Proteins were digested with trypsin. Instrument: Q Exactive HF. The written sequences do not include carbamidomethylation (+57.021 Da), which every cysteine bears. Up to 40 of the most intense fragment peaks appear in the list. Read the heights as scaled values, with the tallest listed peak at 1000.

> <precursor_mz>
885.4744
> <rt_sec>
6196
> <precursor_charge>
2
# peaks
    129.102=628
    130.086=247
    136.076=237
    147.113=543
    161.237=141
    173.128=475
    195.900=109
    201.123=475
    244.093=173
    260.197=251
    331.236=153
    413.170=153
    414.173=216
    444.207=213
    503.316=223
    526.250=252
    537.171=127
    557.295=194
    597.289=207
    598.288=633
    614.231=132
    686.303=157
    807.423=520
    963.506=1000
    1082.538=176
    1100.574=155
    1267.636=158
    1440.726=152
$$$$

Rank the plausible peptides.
{"SLDQLLHPTFDTAALK": 0.99}

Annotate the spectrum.
y1 147.113, y2 260.197, y3 331.236, y5 503.316, y9 963.506, y10 1100.574, b2 201.123, b4 444.207, b5 557.295, b7 807.423, b11 1267.636, y1-H2O 129.102, y1-NH3 130.086, a2 173.128, int(DQ) 244.093

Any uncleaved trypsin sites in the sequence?
There are none.

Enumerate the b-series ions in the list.
b2, b4, b5, b7 and b11.